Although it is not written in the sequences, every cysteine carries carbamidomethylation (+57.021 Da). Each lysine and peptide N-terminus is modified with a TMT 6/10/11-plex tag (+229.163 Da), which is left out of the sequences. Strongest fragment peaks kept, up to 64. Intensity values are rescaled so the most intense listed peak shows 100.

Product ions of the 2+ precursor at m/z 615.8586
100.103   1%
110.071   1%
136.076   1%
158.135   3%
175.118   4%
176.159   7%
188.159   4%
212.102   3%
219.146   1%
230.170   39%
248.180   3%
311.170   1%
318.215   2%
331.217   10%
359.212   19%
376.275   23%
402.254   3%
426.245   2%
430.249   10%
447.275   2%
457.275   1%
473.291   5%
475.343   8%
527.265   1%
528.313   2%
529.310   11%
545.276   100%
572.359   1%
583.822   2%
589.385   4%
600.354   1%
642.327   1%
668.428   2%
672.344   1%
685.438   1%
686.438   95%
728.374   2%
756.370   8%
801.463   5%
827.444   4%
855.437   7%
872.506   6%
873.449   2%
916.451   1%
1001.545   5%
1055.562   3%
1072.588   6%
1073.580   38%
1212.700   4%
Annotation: 545.276 [b3], 686.438 [y4], 230.170 [tag ion], 376.275 [y1], 359.212 [b1], 430.249 [b2], 331.217 [a1], 756.370 [b5], 475.343 [y2], 855.437 [b6], 872.506 [y6], 801.463 [y5], 827.444 [a6], 589.385 [y3], 402.254 [a2], 212.102 [internal PN], 728.374 [a5], 668.428 [y4-18], 311.170 [internal PNV], 572.359 [y3-17], 642.327 [b4], 527.265 [b3-18]
Leading candidate: EADPNVK
Match confidence: firm, 99%
Modifications: only the fixed ones; Calculated mass: 1229.7021 Da; Precursor mass error: +0.4 ppm; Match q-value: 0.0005; Protein's organism: Nematostella vectensis; Neutral mass: 1229.703 Da

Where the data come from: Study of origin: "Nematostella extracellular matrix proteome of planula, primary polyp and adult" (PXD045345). This one is from Nematostella vectensis. Conditions of this sample: material: decellularized mesoglea (extracellular matrix). The enzyme used for digestion was trypsin. Which instrument? Q Exactive.